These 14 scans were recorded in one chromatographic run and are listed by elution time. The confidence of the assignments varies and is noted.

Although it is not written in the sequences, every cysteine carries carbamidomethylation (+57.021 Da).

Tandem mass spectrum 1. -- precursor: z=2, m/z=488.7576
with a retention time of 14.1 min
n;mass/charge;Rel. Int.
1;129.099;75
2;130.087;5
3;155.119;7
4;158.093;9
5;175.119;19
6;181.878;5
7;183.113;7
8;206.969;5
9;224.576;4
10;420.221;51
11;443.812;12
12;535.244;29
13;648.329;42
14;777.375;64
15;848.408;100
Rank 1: KAEIDSSAR
Confidence: 0.99
Explained intensity: 74%
Backbone bonds with an ion: 6 of 8
From protein: Ribosomal RNA small subunit methyltransferase A (rsmA, A0A0B7GT92)
Residues: 259-267
Ions assigned: 175.119 y(1); 420.221 y(4); 535.244 y(5); 648.329 y(6); 777.375 y(7); 848.408 y(8); 158.093 y(1)-NH3; 183.113 b(2)-NH3

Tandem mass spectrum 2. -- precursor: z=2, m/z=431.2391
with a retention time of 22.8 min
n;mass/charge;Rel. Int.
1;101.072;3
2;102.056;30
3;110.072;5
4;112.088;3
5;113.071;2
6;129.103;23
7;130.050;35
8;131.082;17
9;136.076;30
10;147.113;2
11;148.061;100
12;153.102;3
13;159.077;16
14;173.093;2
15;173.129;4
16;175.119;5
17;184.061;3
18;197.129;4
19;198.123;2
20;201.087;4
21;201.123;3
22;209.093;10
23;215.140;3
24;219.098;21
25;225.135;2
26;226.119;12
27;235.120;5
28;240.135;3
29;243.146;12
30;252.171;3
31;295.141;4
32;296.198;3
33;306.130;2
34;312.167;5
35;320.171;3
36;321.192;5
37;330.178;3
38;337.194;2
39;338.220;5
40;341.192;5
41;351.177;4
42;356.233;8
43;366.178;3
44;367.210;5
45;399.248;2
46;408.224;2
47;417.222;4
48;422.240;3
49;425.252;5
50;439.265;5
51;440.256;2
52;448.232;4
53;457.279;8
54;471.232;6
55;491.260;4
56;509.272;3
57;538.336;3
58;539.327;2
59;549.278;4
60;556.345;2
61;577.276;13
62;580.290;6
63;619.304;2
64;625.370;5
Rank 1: NKLTVSAE
Confidence: 0.99
Explained intensity: 60%
Backbone bonds with an ion: 6 of 7
From protein: Amino acid permease (ycaM, A0A0B7GTE5)
Residues: 470-477
Ions assigned: 148.061 y(1); 219.098 y(2); 306.130 y(3); 243.146 b(2); 356.233 b(3); 457.279 b(4); 556.345 b(5); 130.050 y(1)-H2O; 201.087 y(2)-H2O; 225.135 b(2)-H2O; 226.119 b(2)-NH3; 338.220 b(3)-H2O; 439.265 b(4)-H2O; 440.256 b(4)-NH3; 538.336 b(5)-H2O; 539.327 b(5)-NH3; 625.370 b(6)-H2O; 131.082 internal SA-CO; 159.077 internal SA; 173.129 internal TV-CO; 197.129 internal LT-H2O; 201.123 internal TV; 215.140 internal LT; 102.056 imm E

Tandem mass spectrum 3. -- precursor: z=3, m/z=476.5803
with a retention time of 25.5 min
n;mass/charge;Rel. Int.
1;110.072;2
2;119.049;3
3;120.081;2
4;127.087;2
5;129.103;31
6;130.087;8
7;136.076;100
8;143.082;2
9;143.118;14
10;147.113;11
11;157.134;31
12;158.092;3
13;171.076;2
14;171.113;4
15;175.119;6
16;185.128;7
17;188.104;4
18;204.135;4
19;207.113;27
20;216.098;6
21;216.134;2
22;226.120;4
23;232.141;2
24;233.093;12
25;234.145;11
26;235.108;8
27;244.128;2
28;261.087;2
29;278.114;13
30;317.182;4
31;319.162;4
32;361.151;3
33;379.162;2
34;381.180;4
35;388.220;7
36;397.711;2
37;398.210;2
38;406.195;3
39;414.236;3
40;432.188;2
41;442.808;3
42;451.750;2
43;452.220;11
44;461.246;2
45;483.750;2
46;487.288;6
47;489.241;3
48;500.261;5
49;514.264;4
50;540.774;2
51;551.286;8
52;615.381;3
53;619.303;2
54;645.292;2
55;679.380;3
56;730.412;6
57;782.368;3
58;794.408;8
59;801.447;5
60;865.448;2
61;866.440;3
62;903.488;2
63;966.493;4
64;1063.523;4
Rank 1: LAYNTADKVAM(ox)SK
Confidence: 0.99
Explained intensity: 80%
Backbone bonds with an ion: 11 of 12
From protein: RNA-binding protein KhpB (khpB, A0AAE6M8Q9)
Residues: 171-183
Ions assigned: 147.113 y(1); 234.145 y(2); 381.180 y(3); 452.220 y(4); 551.286 y(5); 679.380 y(6); 794.408 y(7); 397.711 y(7)²⁺; 865.448 y(8); 966.493 y(9); 483.750 y(9)²⁺; 540.774 y(10)²⁺; 185.128 b(2); 129.103 y(1)-H2O; 130.087 y(1)-NH3; 216.134 y(2)-H2O; 317.182 y(3)-CH4SO; 388.220 y(4)-CH4SO; 487.288 y(5)-CH4SO; 615.381 y(6)-CH4SO; 730.412 y(7)-CH4SO; 801.447 y(8)-CH4SO; 451.750 y(9)-CH4SO²⁺; 157.134 a(2); 143.118 internal VA-CO; 171.113 internal VA; 188.104 internal NT-CO; 207.113 internal AY-CO; 216.098 internal NT; 235.108 internal AY; 244.128 internal DK; 278.114 internal YN; 361.151 internal YNT-H2O; 379.162 internal YNT; 414.236 internal ADKV; 136.076 imm Y

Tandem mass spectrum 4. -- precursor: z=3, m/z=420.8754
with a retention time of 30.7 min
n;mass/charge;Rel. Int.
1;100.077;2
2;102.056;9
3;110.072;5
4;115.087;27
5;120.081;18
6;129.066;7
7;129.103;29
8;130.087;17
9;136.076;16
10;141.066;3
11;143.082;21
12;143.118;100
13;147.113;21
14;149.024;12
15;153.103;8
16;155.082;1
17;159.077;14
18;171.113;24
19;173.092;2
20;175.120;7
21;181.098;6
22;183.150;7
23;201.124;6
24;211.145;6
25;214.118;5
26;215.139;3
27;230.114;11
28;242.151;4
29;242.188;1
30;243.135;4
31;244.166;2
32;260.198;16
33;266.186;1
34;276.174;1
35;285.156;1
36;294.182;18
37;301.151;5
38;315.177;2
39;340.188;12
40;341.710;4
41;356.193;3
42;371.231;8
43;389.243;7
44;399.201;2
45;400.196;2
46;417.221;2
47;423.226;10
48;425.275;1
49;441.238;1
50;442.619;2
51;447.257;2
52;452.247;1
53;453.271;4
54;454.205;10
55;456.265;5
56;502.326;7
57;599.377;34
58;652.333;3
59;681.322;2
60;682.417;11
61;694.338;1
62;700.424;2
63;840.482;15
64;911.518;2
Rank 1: (pyro)-QRADLGGYQNR
Confidence: 0.70
Ions assigned: 175.120 y(1); 417.221 y(3); 694.338 y(6); 454.205 b(4); 681.322 b(7); 400.196 y(3)-NH3; 136.076 imm Y

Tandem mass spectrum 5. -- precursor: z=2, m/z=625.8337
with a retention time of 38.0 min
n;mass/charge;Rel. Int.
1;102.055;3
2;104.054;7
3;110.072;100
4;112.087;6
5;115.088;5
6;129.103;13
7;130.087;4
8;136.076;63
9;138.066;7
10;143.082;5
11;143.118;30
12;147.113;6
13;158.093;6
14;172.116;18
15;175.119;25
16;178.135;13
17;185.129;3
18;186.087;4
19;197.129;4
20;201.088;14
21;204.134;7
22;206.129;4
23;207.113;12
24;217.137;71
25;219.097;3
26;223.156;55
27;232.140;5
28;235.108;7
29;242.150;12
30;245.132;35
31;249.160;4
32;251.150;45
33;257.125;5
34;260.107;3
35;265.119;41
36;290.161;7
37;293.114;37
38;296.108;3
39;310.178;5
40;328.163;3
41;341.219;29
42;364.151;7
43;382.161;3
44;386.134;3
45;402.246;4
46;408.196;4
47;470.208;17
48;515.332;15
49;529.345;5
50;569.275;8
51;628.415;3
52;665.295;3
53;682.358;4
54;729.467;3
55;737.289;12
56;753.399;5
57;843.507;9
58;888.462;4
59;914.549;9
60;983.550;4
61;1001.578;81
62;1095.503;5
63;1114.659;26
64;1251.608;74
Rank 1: AVAAGQALVCYK
Confidence: 0.90
Explained intensity: 16%
Backbone bonds with an ion: 7 of 11
From protein: tRNA-specific 2-thiouridylase MnmA (mnmA, A0A0B7GUC3)
Residues: 328-339
Ions assigned: 147.113 y(1); 310.178 y(2); 470.208 y(3); 569.275 y(4); 682.358 y(5); 753.399 y(6); 242.150 b(3); 129.103 y(1)-H2O; 130.087 y(1)-NH3; 143.118 a(2); 136.076 imm Y
Likely also present: HLSANTVGIALR (2+), giving 175.119 y(1); 251.150 b(2); 529.345 y(5); 628.415 y(6); 729.467 y(7); 843.507 y(8); 914.549 y(9); 1001.578 y(10); 1114.659 y(11)

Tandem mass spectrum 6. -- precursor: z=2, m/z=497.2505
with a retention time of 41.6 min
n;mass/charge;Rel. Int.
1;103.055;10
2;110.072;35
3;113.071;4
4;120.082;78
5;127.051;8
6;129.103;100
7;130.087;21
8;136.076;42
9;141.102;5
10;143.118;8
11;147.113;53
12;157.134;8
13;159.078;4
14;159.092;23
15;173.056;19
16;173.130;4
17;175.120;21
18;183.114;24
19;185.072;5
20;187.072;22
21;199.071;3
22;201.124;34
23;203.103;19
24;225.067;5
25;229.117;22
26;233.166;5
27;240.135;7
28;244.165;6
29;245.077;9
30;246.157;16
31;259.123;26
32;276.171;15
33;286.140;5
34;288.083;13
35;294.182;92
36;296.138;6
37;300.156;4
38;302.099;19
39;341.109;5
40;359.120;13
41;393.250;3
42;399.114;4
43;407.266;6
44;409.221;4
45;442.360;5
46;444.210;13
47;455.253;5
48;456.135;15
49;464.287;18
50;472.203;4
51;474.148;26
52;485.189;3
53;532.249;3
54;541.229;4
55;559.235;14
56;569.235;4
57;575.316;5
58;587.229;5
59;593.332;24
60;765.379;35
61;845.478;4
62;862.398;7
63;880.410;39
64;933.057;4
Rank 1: IDGDEGIFK
Confidence: 0.99
Explained intensity: 63%
Backbone bonds with an ion: 8 of 8
Ions assigned: 147.113 y(1); 294.182 y(2); 407.266 y(3); 464.287 y(4); 593.332 y(5); 765.379 y(7); 880.410 y(8); 229.117 b(2); 286.140 b(3); 587.229 b(6); 129.103 y(1)-H2O; 130.087 y(1)-NH3; 276.171 y(2)-H2O; 575.316 y(5)-H2O; 862.398 y(8)-H2O; 201.124 a(2); 559.235 a(6); 159.078 internal EG-CO; 173.056 internal DG; 187.072 internal EG; 245.077 internal DE; 288.083 internal DGD; 300.156 internal EGI; 302.099 internal GDE; 359.120 internal GDEG; 120.082 imm F

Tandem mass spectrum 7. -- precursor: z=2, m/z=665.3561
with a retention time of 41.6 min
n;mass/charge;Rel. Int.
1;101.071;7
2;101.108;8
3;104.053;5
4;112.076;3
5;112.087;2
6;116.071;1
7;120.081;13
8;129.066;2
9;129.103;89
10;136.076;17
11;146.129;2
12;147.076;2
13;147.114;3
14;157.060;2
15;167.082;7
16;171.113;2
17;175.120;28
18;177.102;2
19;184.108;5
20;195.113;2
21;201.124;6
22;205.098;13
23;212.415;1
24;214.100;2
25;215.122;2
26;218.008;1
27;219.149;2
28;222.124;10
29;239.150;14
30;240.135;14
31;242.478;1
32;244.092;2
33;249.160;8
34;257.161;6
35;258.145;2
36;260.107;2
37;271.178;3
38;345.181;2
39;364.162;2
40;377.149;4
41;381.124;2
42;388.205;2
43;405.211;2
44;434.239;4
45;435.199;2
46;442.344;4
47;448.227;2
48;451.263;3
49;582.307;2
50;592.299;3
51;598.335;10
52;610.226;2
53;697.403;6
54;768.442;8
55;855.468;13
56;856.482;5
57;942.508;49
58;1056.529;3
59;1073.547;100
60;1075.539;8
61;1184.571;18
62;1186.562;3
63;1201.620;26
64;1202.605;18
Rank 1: KQMSSAVFYLR
Confidence: 0.99
Explained intensity: 63%
Backbone bonds with an ion: 9 of 10
From protein: Sulfide dehydrogenase subunit beta (sudB, A0A0B7GTU7)
Residues: 8-18
Ions assigned: 175.120 y(1); 451.263 y(3); 598.335 y(4); 697.403 y(5); 768.442 y(6); 855.468 y(7); 942.508 y(8); 1073.547 y(9); 1201.620 y(10); 257.161 b(2); 388.205 b(3); 271.178 y(2)-NH3; 434.239 y(3)-NH3; 1056.529 y(9)-NH3; 1184.571 y(10)-NH3; 592.299 y(10)-H2O²⁺; 239.150 b(2)-H2O; 240.135 b(2)-NH3; 101.108 a(1); 171.113 internal AV; 258.145 internal SAV; 260.107 internal QM; 377.149 internal MSSA; 405.211 internal SAVF; 101.071 imm Q; 104.053 imm M; 112.087 imm R-NH3; 120.081 imm F; 136.076 imm Y

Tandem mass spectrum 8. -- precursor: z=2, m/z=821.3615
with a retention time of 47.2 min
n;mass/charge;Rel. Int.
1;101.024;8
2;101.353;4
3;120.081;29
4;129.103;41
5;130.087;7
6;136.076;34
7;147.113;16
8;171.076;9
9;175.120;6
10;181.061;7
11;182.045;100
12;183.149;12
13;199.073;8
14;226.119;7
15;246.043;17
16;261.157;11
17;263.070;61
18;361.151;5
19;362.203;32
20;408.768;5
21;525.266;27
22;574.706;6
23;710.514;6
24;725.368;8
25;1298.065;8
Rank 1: DM(ox)FTENYTVYTNK
Confidence: 0.90
Explained intensity: 56%
Backbone bonds with an ion: 5 of 12
From protein: Manganese transporter (troA, A0A0B7GTA8)
Residues: 161-173
Ions assigned: 147.113 y(1); 261.157 y(2); 362.203 y(3); 525.266 y(4); 263.070 b(2); 129.103 y(1)-H2O; 130.087 y(1)-NH3; 199.073 b(2)-CH4SO; 120.081 imm F; 136.076 imm Y

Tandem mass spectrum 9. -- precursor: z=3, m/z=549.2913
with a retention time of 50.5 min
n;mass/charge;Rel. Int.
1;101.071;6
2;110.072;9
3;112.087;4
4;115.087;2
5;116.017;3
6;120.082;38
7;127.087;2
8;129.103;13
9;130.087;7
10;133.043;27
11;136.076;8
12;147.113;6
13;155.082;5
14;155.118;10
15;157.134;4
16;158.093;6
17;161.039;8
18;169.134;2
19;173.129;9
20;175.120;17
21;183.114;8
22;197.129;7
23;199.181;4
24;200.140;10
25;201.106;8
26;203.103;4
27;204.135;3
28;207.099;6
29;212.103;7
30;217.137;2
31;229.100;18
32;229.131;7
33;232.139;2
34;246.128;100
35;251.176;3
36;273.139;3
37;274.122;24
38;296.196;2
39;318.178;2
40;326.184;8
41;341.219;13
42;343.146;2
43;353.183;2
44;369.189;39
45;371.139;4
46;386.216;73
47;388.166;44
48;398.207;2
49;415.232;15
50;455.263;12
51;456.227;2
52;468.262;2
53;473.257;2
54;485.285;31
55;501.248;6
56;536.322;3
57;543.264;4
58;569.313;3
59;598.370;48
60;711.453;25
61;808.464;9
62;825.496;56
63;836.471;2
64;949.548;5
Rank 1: QLQQADTFSLVPNGK
Confidence: 0.90
Explained intensity: 12%
Backbone bonds with an ion: 5 of 14
From protein: M18 family aminopeptidase (apeB, A0A0B7GVI8)
Residues: 35-49
Ions assigned: 147.113 y(1); 204.135 y(2); 318.178 y(3); 415.232 y(4); 569.313 b(5); 129.103 y(1)-H2O; 130.087 y(1)-NH3; 398.207 y(4)-NH3; 473.257 y(9)-NH3²⁺; 353.183 b(3)-NH3; 101.071 a(1); 120.082 imm F
Likely also present: CLNLLVPGGR (2+), giving 175.120 y(1); 232.139 y(2); 274.122 b(2); 386.216 y(4); 388.166 b(3); 485.285 y(5); 501.248 b(4); 598.370 y(6); 711.453 y(7); 825.496 y(8)

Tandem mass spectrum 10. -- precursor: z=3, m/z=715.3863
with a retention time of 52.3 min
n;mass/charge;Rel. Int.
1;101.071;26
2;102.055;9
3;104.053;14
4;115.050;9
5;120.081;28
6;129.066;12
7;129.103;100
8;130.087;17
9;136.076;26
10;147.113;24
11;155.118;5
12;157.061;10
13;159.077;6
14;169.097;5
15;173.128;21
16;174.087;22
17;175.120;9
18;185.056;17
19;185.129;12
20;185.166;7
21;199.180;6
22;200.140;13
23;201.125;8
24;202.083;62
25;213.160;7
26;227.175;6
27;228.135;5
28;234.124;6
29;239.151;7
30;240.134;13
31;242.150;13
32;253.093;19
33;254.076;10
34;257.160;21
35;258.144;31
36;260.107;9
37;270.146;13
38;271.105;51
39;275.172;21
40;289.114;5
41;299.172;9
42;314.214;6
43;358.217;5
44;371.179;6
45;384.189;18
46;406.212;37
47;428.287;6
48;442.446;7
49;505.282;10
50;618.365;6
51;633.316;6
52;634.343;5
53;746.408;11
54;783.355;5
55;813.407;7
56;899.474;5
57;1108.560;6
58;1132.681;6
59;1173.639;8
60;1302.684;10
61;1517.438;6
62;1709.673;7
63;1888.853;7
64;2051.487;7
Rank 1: NSSLLAGAKEEQGLQLVMQK
Confidence: 0.90
Explained intensity: 58%
Backbone bonds with an ion: 9 of 19
From protein: FecR domain-containing protein (FUT82_09700, A0A0B7GVK9)
Residues: 156-175
Ions assigned: 147.113 y(1); 275.172 y(2); 406.212 y(3); 505.282 y(4); 618.365 y(5); 1173.639 y(10); 1302.684 y(11); 202.083 b(2); 289.114 b(3); 129.103 y(1)-H2O; 130.087 y(1)-NH3; 257.160 y(2)-H2O; 258.144 y(2)-NH3; 185.056 b(2)-NH3; 271.105 b(3)-H2O; 384.189 b(4)-H2O; 174.087 a(2); 242.150 internal LAG; 299.172 internal QGL; 101.071 imm Q; 102.055 imm E; 104.053 imm M

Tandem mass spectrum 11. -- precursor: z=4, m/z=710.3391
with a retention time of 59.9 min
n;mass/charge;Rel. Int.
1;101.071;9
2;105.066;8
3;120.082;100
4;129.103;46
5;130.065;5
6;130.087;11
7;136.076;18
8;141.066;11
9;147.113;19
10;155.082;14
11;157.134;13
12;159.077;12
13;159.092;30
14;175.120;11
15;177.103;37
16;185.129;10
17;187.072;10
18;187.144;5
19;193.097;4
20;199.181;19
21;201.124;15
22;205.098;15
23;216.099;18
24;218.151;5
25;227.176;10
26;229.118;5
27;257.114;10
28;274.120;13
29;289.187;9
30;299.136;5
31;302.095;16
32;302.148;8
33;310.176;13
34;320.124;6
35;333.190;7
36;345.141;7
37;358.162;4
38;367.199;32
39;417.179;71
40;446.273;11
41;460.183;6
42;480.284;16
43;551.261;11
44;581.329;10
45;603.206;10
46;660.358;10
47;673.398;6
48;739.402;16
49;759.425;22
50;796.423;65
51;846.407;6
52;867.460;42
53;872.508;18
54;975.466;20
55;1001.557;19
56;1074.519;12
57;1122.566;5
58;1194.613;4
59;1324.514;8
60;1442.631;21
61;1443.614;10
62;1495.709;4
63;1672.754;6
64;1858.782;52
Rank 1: ADDWDKSGYKFEPGFDIAGGTTLGYK
Confidence: 0.99
Explained intensity: 65%
Backbone bonds with an ion: 13 of 25
Ions assigned: 147.113 y(1); 310.176 y(2); 367.199 y(3); 480.284 y(4); 581.329 y(5); 739.402 y(7); 796.423 y(8); 867.460 y(9); 187.072 b(2); 302.095 b(3); 603.206 b(5); 1442.631 b(12); 1858.782 b(16); 129.103 y(1)-H2O; 130.087 y(1)-NH3; 159.077 a(2); 155.082 internal PG; 157.134 internal IA-CO; 185.129 internal IA; 201.124 internal DI-CO; 216.099 internal GGT; 229.118 internal DI; 302.148 internal PGF; 320.124 internal GFD; 417.179 internal PGFD; 120.082 imm F; 136.076 imm Y; 159.092 imm W
Likely also present: GFSQEIVEEIAAK (2+), giving 205.098 b(2); 218.151 y(2); 289.187 y(3); 660.358 y(6); 759.425 y(7); 872.508 y(8); 1001.557 y(9)

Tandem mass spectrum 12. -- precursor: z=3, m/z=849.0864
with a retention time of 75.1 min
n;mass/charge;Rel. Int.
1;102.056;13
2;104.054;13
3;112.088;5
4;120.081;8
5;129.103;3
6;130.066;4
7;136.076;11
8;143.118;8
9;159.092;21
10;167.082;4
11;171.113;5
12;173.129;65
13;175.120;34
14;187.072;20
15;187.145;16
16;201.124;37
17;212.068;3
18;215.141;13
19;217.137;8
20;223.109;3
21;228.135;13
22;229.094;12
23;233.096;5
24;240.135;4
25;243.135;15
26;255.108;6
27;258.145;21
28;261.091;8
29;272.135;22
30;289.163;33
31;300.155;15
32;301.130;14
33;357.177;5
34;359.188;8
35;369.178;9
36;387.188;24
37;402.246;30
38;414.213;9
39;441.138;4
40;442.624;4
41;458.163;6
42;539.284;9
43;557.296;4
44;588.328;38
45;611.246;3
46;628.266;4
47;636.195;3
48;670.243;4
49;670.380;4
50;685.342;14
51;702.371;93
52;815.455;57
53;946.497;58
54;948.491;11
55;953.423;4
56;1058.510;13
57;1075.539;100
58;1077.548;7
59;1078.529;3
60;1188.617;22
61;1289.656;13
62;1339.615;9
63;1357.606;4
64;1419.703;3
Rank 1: SLGEIGINNNDETIEMINWINR
Confidence: 0.99
Explained intensity: 88%
Backbone bonds with an ion: 14 of 21
From protein: HEAT repeat domain-containing protein (FUT82_09015, A0A0B7GSG4)
Residues: 156-177
Ions assigned: 175.120 y(1); 289.163 y(2); 402.246 y(3); 588.328 y(4); 702.371 y(5); 815.455 y(6); 946.497 y(7); 1075.539 y(8); 1188.617 y(9); 201.124 b(2); 258.145 b(3); 387.188 b(4); 557.296 b(6); 670.380 b(7); 272.135 y(2)-NH3; 685.342 y(5)-NH3; 1058.510 y(8)-NH3; 240.135 b(3)-H2O; 369.178 b(4)-H2O; 539.284 b(6)-H2O; 1339.615 b(13)-H2O; 173.129 a(2); 143.118 internal LG-CO; 171.113 internal LG; 187.072 internal GE; 187.145 internal TI-CO; 215.141 internal TI; 228.135 internal IN; 229.094 internal NN; 233.096 internal EM-CO; 243.135 internal EI; 261.091 internal EM; 300.155 internal LGE; 301.130 internal NW; 357.177 internal GEIG; 414.213 internal INW; 458.163 internal NNND; 102.056 imm E; 104.054 imm M; 112.088 imm R-NH3; 159.092 imm W

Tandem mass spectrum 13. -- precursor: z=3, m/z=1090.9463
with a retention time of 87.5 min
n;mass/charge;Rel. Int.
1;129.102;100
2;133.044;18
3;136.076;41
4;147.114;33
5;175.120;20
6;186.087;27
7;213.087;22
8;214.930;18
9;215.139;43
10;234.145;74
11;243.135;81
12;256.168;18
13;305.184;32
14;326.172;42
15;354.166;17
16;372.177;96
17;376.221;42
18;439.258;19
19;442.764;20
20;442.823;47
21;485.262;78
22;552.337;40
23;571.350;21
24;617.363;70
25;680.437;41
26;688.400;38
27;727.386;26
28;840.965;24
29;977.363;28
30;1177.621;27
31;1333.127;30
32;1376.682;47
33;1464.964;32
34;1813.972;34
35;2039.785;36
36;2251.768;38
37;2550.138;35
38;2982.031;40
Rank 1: IEELLLELKPDILLVYGDTNSTLAGALAASK
Confidence: 0.90
Explained intensity: 61%
Backbone bonds with an ion: 9 of 30
From protein: UDP-N-acetylglucosamine 2-epimerase (Non-hydrolyzing) (FUT82_08550, A0A0B7GTV6)
Residues: 81-111
Ions assigned: 147.114 y(1); 234.145 y(2); 305.184 y(3); 376.221 y(4); 617.363 y(7); 688.400 y(8); 243.135 b(2); 372.177 b(3); 485.262 b(4); 129.102 y(1)-H2O; 442.764 y(10)-H2O²⁺; 354.166 b(3)-H2O; 215.139 a(2); 213.087 internal PD; 256.168 internal ALA; 326.172 internal PDI; 439.258 internal PDIL; 552.337 internal PDILL; 136.076 imm Y

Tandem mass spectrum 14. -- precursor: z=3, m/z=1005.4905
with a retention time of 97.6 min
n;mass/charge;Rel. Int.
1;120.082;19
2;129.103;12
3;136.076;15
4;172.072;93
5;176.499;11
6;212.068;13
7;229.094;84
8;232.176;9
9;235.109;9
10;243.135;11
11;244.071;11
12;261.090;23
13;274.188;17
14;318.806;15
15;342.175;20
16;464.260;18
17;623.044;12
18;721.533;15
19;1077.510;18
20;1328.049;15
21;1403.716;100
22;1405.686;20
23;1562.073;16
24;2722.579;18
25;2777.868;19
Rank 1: NGGIMEIEAYFADTVPDIEKDLEAFAR
Confidence: 0.60
Ions assigned: 464.260 y(4); 1403.716 y(12); 172.072 b(2); 229.094 b(3); 342.175 b(4); 1077.510 y(19)-NH3²⁺; 212.068 b(3)-NH3; 235.109 internal AY; 243.135 internal EI; 261.090 internal ME; 120.082 imm F; 136.076 imm Y

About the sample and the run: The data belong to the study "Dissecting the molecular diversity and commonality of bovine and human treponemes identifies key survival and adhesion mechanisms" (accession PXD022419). Experimental condition: material: cell pellet. The protein sample was treated with trypsin for digestion. MS instrument: Q Exactive.